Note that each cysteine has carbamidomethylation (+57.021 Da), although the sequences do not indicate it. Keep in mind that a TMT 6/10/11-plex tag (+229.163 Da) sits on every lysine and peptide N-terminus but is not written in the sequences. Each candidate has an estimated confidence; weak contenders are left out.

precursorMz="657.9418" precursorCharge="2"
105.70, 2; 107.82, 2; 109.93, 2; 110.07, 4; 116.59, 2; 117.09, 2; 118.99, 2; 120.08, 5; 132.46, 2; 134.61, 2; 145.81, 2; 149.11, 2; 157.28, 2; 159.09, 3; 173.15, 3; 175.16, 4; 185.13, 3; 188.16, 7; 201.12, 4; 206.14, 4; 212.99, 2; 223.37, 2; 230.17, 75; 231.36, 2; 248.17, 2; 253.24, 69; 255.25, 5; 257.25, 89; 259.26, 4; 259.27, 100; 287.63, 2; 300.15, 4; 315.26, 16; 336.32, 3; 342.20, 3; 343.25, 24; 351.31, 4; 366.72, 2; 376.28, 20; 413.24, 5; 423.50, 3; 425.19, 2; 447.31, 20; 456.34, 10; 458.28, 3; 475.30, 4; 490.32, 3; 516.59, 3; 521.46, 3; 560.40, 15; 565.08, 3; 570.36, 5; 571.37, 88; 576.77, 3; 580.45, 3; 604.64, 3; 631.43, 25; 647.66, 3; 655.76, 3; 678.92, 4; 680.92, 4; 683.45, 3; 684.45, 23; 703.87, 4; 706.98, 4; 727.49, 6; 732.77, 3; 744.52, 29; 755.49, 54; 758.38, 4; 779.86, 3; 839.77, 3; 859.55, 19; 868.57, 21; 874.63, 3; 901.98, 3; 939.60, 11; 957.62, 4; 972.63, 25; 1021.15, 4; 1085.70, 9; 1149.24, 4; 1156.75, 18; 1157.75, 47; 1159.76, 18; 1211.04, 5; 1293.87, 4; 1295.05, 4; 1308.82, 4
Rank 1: LLDLALAK - 99%
Mass error: +0.2 ppm; Intensity explained: 47%; Bond coverage: 7 of 7; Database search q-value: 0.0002; Order not fixed by the main ion series: none
Assignments:
230.17	tag ion
300.15	int. DLA
315.26	a(1)
342.20	int. LDL
343.25	b(1)
376.28	y(1)
413.24	int. LDLA
447.31	y(2)
456.34	b(2)
560.40	y(3)
571.37	b(3)
631.43	y(4)
684.45	b(4)
727.49	y(5)-NH3
744.52	y(5)
755.49	b(5)
859.55	y(6)
868.57	b(6)
939.60	b(7)
972.63	y(7)

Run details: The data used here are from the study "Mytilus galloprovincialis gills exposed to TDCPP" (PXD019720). The specimen is from Mytilus galloprovincialis. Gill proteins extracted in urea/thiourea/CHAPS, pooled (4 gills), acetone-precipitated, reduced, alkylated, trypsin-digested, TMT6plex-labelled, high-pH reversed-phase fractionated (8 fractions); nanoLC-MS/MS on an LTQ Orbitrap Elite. Recorded for this sample: run type: fraction series; material: gills; mixed conditions: control, solvent control (acetone) and TDCPP 10 µg/L at 7 and 28 days; extract: high pH reversed-phase peptide fraction; fraction: fraction 7. The proteins had been digested by trypsin. The instrument in this experiment was LTQ Orbitrap Elite.